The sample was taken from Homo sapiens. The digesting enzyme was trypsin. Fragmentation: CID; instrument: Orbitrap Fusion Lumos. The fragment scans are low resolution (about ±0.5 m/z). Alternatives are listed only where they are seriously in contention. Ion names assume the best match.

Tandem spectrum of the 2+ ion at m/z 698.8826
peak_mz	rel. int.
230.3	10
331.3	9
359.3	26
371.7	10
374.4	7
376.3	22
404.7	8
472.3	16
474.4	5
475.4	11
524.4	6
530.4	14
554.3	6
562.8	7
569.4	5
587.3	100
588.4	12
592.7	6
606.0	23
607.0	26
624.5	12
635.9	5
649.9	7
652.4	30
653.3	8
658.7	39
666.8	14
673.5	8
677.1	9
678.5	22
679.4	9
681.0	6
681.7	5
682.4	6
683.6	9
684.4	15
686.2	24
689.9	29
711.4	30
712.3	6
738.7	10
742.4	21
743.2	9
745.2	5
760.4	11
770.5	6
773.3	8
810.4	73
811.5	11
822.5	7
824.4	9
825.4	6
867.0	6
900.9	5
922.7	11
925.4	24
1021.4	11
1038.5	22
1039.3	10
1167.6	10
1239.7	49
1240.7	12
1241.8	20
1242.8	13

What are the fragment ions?
ion	m/z
y(1) +K[TMT6plex]	376.3
y(2) +V	475.4
y(3) +C[Methylthio]	624.5
y(4) +S	711.4
y(5) +V	810.4
y(6) +D	925.4
y(7) +I	1038.5
b(2) +[TMT6plex]-EI	472.3
b(3) +D	587.3
b(5) +VS	773.3
b(7) +C[Methylthio]V	1021.4
b(3)-H2O	569.4
a(1)	331.3
b(1) or y(1)-NH3	359.3
precursor-H2O++	689.9
b(3) isotope	588.4
y(4) isotope	712.3
y(5) isotope	811.5
y(7) isotope	1039.3

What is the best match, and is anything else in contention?
[TMT6plex]-EIDVSC[Methylthio]VK[TMT6plex]
Assignment confidence: 99%
Competing matches: -

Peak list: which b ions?
b2, b3, b5 and b7.

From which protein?
Ephrin type-B receptor 3 (EPHB3, P54753), residues 627 to 634.

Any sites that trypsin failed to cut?
Zero missed sites.

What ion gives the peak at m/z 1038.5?
The identity of the m/z 1038.5 peak is y(7): the last 7 residues (IDVSCVK), charge 1+.